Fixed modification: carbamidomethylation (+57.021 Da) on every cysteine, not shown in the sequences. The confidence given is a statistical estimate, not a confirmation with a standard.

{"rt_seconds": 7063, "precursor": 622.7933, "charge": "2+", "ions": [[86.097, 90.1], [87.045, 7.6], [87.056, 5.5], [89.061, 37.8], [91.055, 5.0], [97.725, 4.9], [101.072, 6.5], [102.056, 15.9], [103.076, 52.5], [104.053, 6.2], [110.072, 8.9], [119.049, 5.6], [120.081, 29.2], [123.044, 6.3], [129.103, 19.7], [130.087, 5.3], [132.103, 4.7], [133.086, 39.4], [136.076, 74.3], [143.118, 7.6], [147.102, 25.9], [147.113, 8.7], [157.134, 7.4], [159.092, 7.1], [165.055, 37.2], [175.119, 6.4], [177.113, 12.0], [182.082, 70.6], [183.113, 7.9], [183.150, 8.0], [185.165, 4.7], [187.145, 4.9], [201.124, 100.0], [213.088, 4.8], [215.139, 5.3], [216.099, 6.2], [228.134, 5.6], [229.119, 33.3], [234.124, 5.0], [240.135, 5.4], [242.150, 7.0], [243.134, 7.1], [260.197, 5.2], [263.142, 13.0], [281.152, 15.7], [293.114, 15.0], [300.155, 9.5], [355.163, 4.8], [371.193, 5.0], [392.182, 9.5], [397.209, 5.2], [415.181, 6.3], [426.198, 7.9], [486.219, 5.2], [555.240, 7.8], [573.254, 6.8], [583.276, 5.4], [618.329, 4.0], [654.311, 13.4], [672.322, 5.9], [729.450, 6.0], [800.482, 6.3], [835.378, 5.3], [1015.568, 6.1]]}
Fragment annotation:
mz,ion
182.082,y1
281.152,y2
229.119,b2
300.155,b3
415.181,b4
486.219,b5
573.254,b6
672.322,b7
835.378,b8
263.142,y2-18
392.182,y3-18
555.240,b6-18
654.311,b7-18
201.124,a2
293.114,internal YE
371.193,internal IADA
86.097,imm L/I
102.056,imm E
136.076,imm Y
Call: DIADASVYEVY, 0.99
Modifications: none | Theoretical neutral mass: 1243.5608 Da | Precursor mass error: +9.0 ppm | Bond coverage: 9 of 10

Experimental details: The analysed material came from Nematostella vectensis. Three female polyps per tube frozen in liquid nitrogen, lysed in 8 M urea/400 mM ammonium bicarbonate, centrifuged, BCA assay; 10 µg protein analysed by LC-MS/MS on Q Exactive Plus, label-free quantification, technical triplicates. Sample details: material: whole polyps (3 females pooled); strain: North Carolina population; treatment: control (20 °C, normal conditions). The digest was prepared with trypsin. Fragmentation: HCD.